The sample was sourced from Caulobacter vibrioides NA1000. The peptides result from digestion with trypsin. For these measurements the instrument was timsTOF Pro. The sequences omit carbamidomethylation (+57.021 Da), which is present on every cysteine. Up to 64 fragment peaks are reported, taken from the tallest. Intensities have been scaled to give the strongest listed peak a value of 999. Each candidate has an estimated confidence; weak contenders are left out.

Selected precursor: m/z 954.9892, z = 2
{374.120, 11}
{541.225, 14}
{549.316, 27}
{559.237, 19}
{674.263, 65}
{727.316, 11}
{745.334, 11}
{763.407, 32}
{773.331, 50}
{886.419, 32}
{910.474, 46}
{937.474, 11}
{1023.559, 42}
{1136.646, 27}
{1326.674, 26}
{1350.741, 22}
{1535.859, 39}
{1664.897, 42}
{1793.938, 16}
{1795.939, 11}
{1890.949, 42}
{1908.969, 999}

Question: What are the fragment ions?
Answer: 1908.969: parent, 674.263: b6, 773.331: b7, 910.474: y7, 1023.559: y8, 1664.897: y14, 1535.859: y13, 763.407: y6, 886.419: b8, 549.316: y4, 1136.646: y9, 1350.741: y11, 559.237: b5, 1793.938: y15, 541.225: b5-H2O, 374.120: b3, 745.334: a7

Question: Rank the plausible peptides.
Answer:
  DEEGKDVLLFVDNIFR (prob. 0.99)

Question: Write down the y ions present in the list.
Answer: y4, y6, y7, y8, y9, y11, y13, y14 and y15.

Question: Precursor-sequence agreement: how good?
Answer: That is an error of +0.5 ppm, since the calculated m/z is 954.9887.

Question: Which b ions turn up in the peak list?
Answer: b3, b5, b6, b7 and b8.

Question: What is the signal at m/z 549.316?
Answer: Ion: y4. m/z: 549.316. Corresponds to the last 4 residues (NIFR), charge 1+.